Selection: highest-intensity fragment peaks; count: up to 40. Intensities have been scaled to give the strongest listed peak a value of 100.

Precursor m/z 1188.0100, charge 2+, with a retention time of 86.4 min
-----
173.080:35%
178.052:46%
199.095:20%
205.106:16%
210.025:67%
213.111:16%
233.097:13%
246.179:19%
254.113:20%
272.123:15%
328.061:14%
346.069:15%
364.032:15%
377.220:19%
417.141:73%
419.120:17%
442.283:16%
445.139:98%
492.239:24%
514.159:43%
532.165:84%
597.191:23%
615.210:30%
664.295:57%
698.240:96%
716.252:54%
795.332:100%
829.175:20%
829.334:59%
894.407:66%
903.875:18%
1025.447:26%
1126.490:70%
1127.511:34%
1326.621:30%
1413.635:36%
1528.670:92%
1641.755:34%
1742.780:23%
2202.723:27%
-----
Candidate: C(pyrocam)SDVSTTIDSSLTMVMGDDMVK, 70%
Peak assignments: {"y2 +VK": 246.18, "y3 +M": 377.22, "y4 +D": 492.24, "y6 +GD": 664.30, "y7 +M": 795.33, "y8 +V": 894.41, "y9 +M": 1025.45, "y10 +T": 1126.49, "y12 +SL": 1326.62, "y13 +S": 1413.64, "y14 +D": 1528.67, "y15 +I": 1641.76, "y16 +T": 1742.78, "b3 +C(pyrocam)SD": 346.07, "b4 +V": 445.14, "b5 +S": 532.17, "b3-18": 328.06, "b5-18": 514.16, "b6-18": 615.21, "b7-18": 716.25, "b8-18": 829.33, "a4": 417.14, "internal-TM": 233.10, "internal-MGDD": 419.12}

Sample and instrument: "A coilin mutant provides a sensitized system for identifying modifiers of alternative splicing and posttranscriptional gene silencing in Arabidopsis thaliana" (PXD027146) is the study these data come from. Taxonomy: Arabidopsis thaliana. Sample details: strain: Col-0; material: seedlings; time: 2 weeks old. Protein cleavage by trypsin. The instrument in this experiment was Q Exactive; ions were fragmented by HCD.